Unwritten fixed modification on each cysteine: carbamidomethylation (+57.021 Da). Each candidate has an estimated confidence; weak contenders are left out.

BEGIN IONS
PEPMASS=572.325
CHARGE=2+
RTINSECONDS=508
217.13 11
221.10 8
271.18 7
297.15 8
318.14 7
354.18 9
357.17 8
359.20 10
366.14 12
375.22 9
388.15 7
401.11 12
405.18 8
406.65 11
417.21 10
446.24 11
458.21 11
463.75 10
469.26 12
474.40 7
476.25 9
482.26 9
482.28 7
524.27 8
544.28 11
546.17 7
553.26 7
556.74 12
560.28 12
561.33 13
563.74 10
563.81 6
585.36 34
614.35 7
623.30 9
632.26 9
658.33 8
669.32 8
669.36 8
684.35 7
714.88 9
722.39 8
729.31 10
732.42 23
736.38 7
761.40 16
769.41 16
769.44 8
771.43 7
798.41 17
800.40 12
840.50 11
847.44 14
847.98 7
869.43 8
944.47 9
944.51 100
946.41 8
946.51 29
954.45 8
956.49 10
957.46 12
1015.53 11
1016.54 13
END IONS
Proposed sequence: KAPDFPIVEK [0.99]
PTMs: none
Bonds covered: 6 of 9
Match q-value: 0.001
Species: Mus musculus
Measured neutral mass: 1142.635 Da
Order not fixed by the main ion series: P6-I7, V8-K10
Fragment matches: 375.22: y3 | 585.36: y5 | 732.42: y6 | 847.44: y7 | 944.51: y8 | 1015.53: y9 | 769.41: b7 | 463.75: y8-18^2+ | 563.81: parent-17^2+ | 669.36: int. PDFPIV | 1016.54: y9 isotope

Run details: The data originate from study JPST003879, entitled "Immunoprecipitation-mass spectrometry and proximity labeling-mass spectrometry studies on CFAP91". Organism(s): Mus musculus. Sample conditions: method: nanoLC-MS/MS, timsTOF Pro. Peptides were produced with trypsin as the protease.